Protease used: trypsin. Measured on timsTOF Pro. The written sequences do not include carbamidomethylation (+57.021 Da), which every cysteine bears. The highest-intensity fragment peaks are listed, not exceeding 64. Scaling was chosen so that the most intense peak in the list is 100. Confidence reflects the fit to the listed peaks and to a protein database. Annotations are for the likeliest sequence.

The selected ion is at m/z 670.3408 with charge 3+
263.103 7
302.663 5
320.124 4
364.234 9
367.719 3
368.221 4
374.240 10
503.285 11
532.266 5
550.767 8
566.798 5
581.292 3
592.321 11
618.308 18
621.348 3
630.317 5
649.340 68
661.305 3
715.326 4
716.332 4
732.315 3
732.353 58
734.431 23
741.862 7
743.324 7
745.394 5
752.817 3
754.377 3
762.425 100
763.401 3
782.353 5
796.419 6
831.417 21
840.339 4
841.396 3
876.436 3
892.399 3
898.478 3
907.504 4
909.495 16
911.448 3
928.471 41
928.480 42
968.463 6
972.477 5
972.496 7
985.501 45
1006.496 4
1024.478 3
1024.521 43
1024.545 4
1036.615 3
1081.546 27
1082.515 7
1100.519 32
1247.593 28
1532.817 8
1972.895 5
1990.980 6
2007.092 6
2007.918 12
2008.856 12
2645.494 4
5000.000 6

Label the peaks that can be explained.
y3 = 374.240, y4 = 503.285, y5 = 618.308, y6 = 732.353, y7 = 831.417, y8 = 928.471, y9 = 985.501, y10 = 1100.519, y10^2 = 550.767, y11 = 1247.593, b3 = 364.234, b6 = 592.321, b7 = 649.340, b8 = 762.425, b9 = 909.495, b10 = 1024.521, b11 = 1081.546, y6-NH3 = 715.326, y8-NH3 = 911.448, y9-NH3 = 968.463, y10-H2O = 1082.515, b8-NH3 = 745.394, b11-H2O^2 = 532.266, b12-NH3^2 = 581.292, a7 = 621.348, a8 = 734.431, int. FD = 263.103, int. FDG = 320.124

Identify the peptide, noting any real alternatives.
IIHGGNGLFDGPVNDENLK (almost certain)

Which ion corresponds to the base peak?
At m/z 762.425: b8, corresponding to the first 8 residues (IIHGGNGL), charge 1+.